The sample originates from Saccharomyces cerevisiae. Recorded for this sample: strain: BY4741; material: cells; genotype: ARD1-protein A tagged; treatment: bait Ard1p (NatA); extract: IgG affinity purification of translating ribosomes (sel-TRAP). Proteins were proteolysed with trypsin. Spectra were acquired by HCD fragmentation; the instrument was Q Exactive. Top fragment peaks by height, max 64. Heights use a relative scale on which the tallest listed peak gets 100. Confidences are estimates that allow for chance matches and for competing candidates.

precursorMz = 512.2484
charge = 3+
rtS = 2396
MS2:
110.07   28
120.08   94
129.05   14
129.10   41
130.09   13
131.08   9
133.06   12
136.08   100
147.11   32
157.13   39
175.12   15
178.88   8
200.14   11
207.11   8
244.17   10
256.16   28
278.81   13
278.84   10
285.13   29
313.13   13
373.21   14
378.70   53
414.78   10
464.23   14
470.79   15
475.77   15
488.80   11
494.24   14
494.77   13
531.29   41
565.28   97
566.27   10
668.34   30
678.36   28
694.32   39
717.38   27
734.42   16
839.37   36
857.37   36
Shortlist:
- HLENALYETMSAR 99%
Calculated mass: 1533.7246 Da; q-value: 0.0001; From protein: Nonsense-mediated mRNA decay factor EBS1 (EBS1, Q03466); Protein positions: 355-367; Species: Saccharomyces cerevisiae
Matched peaks: 110.07 [immonium H]; 136.08 [immonium Y]; 175.12 [y1]; 464.23 [y4]; 494.24 [b4]; 565.28 [b5]; 678.36 [b6]; 694.32 [y6]; 839.37 [y7-H2O]; 857.37 [y7]